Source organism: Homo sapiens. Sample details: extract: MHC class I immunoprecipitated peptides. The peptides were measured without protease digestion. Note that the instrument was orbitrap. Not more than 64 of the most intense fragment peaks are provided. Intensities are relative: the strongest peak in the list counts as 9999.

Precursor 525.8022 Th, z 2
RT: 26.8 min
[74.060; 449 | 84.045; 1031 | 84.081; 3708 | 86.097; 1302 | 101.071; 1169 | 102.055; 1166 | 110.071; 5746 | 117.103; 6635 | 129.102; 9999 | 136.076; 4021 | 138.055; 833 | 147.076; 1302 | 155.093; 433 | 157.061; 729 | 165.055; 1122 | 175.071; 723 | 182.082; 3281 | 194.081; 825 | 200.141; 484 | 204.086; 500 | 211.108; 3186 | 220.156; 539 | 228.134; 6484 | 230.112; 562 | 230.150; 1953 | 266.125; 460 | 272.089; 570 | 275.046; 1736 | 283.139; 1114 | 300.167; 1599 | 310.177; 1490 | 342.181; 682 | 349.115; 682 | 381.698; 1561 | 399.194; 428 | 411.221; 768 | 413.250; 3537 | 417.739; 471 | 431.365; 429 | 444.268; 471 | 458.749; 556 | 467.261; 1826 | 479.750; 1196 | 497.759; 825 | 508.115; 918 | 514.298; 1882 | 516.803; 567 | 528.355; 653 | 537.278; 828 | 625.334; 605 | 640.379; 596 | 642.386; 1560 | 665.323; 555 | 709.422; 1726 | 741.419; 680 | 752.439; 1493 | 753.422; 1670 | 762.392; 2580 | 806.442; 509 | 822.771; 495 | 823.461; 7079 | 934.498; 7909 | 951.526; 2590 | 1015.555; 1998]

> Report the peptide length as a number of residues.
Its length is 9 residues.

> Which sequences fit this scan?
  VQNGKITKY: 0.99

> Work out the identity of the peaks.
934.498 = y8-NH3; 823.461 = y7; 228.134 = b2; 136.076 = imm Y; 84.081 = imm K-NH3; 413.250 = NGKI internal; 182.082 = y1; 211.108 = b2-NH3; 951.526 = y8; 467.261 = y8-H2O(2+); 709.422 = y6; 300.167 = NGK internal; 310.177 = y2; 86.097 = imm L/I; 101.071 = imm Q; 84.045 = imm Q-NH3; 411.221 = y3; 342.181 = b3; 741.419 = b7; 640.379 = b6; 516.803 = precursor-H2O(2+); 806.442 = y7-NH3; 200.141 = a2; 74.060 = imm T; 399.194 = b4

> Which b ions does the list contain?
b2, b3, b4, b6 and b7.

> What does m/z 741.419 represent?
The peak at m/z 741.419 is b7: the first 7 residues (VQNGKIT), charge 1+.

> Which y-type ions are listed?
y1, y2, y3, y6, y7 and y8.